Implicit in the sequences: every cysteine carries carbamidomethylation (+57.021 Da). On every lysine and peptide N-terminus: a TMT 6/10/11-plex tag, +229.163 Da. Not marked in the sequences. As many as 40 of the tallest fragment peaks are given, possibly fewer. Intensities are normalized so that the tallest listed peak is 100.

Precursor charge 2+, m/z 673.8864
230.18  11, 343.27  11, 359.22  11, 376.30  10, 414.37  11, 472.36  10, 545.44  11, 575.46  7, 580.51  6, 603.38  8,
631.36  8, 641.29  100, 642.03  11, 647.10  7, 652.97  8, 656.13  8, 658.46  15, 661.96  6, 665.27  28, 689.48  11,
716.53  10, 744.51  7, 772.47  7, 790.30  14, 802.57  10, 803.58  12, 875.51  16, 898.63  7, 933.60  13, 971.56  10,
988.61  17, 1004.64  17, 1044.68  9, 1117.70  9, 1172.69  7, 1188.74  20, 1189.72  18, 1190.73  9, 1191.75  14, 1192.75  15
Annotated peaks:
- 631.36: y5
- 744.51: y6
- 875.51: y7
- 988.61: y8
- 359.22: b1
- 472.36: b2
- 603.38: b3
- 716.53: b4
- 803.58: b5
- 1044.68: b7
- 1172.69: b8
- 971.56: y8-NH3
- 898.63: b6-H2O
- 575.46: a3
Potential peptides:
  EIMLSLQQR, 0.99
Modified residues: only the fixed ones | Molecular formula: C55[13C]4H104N15[15N]O17S | Calculated monoisotopic mass: 1345.7591 Da | Mass error: -0.6 ppm | Matched intensity: 25% | Bond coverage: 7 of 8 | Protein match: Serine/threonine-protein kinase SMG1 (SMG1, Q96Q15) | Protein positions: 2073-2081 | Taxon: Homo sapiens | Neutral mass: 1345.758 Da

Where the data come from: The specimen is from Homo sapiens. Digestion enzyme: trypsin. Acquisition: CID on Orbitrap Fusion Lumos. Expect fragment mass errors of up to 0.5 m/z.